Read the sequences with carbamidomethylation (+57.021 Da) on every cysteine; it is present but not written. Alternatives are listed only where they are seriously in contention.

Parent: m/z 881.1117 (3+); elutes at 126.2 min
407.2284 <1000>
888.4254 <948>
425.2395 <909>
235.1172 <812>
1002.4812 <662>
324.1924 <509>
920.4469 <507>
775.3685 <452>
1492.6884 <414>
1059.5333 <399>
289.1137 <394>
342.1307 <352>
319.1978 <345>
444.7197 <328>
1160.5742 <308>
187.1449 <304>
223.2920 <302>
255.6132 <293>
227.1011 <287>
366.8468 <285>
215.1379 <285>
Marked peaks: 319.20 y3, 888.43 y8, 444.72 y8++, 1002.48 y9, 1492.69 y14, 920.45 y17++, 324.19 b3, 425.24 b4, 407.23 b4-H2O, 187.14 internal-TL-CO, 215.14 internal-TL, 227.10 internal-PE, 235.12 internal-PH, 342.13 internal-PED
Peptide matches:
1. [-17.0265]-QIVTLTYPHIGNYGVNPEDVEATK: 0.90
Calculated monoisotopic mass: 2640.3071 Da; Precursor error: +2.3 ppm; Share of listed intensity explained: 76%; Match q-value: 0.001; Protein match: Carbamoyl phosphate synthase small chain (carA, Q1LLA2); Residues: 54-77

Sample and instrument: Derived from Cupriavidus metallidurans CH34. Ultrasonication, ultracentrifugation into soluble and membrane fractions, SP3 digestion with trypsin/Lys-C, C18 cleanup; 180 min nanoLC gradient, Orbitrap Exploris 480 with FAIMS, label-free. Conditions of this sample: medium: Tris-buffered mineral salt medium with sodium gluconate. The proteins were cleaved with trypsin. Instrument: Orbitrap Exploris 480, HCD.